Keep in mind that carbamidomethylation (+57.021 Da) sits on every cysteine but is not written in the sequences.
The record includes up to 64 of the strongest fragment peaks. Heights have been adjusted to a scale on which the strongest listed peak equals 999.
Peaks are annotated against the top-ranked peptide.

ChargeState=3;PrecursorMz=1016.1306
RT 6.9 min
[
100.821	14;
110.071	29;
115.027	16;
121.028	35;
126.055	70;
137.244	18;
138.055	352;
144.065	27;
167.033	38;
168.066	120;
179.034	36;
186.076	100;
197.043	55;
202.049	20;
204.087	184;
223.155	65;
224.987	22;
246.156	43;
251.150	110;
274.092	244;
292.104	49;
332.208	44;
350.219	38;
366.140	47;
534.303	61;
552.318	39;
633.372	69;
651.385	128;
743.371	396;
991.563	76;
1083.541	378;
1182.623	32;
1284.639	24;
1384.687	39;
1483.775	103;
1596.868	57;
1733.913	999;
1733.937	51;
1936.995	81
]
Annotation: y2 +AR 246.16, y7 743.37, y10 +PKD 1083.54, y11 +V 1182.62, y13 +TT 1384.69, y14 +V 1483.78, y15 +L 1596.87, b2 +HL 251.15, b3 +V 350.22, b5 +TT 552.32, b6 +V 651.39, b9 +PKD 991.56, b3-H2O 332.21, b5-H2O 534.30, b6-H2O 633.37, a2 223.16, HexNAc fragment oxonium 138.06, HexNAc fragment oxonium 144.07, HexNAc-2H2O oxonium 168.07, HexNAc-H2O oxonium 186.08, HexNAc oxonium 204.09, NeuAc-H2O oxonium 274.09, NeuAc oxonium 292.10, HexHexNAc oxonium 366.14, Y0 1733.91, Y1 1937.00, immonium H 110.07
Ranked matches: {"HLVTTVPKDPEAAEAR with O-linked sugar of composition HexNAc2Hex2NeuAc2 (+1312.455 Da) (unlocalised)": "fairly high, 90%"}
Neutral mass: 3045.370 Da

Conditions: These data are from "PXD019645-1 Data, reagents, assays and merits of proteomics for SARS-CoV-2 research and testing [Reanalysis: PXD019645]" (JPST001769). Cleavage enzyme: trypsin. The instrument was Orbitrap Fusion Lumos.